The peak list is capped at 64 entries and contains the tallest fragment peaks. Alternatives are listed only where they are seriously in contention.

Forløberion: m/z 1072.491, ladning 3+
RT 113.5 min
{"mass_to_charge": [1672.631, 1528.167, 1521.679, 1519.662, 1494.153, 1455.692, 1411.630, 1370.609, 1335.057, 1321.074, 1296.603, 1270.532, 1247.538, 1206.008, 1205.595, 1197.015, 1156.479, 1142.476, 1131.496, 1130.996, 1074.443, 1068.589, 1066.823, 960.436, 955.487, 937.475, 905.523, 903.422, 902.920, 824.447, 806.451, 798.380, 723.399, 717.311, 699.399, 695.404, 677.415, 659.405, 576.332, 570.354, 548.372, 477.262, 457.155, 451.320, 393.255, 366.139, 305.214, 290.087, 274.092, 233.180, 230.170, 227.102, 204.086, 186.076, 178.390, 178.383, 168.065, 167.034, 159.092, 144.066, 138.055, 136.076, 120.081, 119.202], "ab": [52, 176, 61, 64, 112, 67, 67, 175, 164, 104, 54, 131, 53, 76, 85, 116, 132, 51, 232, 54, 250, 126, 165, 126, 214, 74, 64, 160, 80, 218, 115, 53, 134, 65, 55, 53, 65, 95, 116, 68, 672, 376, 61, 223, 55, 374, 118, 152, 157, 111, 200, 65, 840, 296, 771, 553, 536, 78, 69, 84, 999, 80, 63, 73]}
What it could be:
1) [+304.2071]-GDVFTMPEDDYWSYDYVEEPK[+304.2071] and a sodium ion in place of a proton (+21.982 Da), position not fixed by the fragments: 0.90
Protein: Vitronectin (Vtn, P29788)
Position in protein: 65-85
Annotated peaks: y2 at 548.372; b2 at 477.262; y1 at 451.320; b5 at 824.447; b6 at 955.487; parent-NH3+++ at 1066.823; y11++ isotope at 903.422; b4 at 723.399; y6 at 1068.589; y12++ at 960.436; intact tag at 305.214; b3 at 576.332; y4 at 806.451; y3-H2O at 659.405; y7 at 1205.595; Imm-Y at 136.076; y11++ at 902.920; b6-H2O at 937.475; Imm-W at 159.092; b10 at 1411.630; y9 at 1455.692; y3 at 677.415; y5 at 905.523; Imm-F at 120.081; internal PEDD at 457.155; y15++ at 1130.996; b9 at 1296.603; a4 at 695.404

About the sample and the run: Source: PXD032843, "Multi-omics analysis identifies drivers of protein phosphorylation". The sample was prepared from Mus musculus. Conditions of this sample: strain: Collaborative Cross strains (mixed in multiplex); material: kidney; treatment: fasted 6 hours; extract: Fe-NTA phosphopeptide enrichment; multiplexed samples: male and female mice of 58 Collaborative Cross strains plus pooled reference. The enzyme used for digestion was trypsin. Fragmentation: HCD.